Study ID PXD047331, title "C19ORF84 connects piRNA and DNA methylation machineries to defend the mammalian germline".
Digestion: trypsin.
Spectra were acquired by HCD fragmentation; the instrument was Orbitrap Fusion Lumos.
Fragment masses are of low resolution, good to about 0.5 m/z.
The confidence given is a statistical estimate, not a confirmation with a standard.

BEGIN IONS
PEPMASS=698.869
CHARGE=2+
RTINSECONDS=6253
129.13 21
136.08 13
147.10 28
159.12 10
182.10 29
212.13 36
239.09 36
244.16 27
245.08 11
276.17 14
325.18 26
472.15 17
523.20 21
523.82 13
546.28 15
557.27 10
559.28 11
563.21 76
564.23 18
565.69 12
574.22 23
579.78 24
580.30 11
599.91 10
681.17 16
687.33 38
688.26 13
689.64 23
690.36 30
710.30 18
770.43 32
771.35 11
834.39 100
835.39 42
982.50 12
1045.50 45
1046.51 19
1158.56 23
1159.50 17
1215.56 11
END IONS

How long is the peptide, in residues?
It has 12 residues.

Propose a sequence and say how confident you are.
FKGQILM[Oxidation]PNIGY
Match confidence: near certain, 99%

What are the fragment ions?
182.10  y1
239.09  y2
563.21  y5
710.30  y6
276.17  b2
574.22  b5
687.33  b6
834.39  b7
1045.50  b9
523.20  b9^2+
1158.56  b10
579.78  b10^2+
1215.56  b11
557.27  b5-17
546.28  a5
689.64  p-18^2+
136.08  immonium Y
564.23  y5 isotope
688.26  b6 isotope
835.39  b7 isotope
1046.51  b9 isotope
1159.50  b10 isotope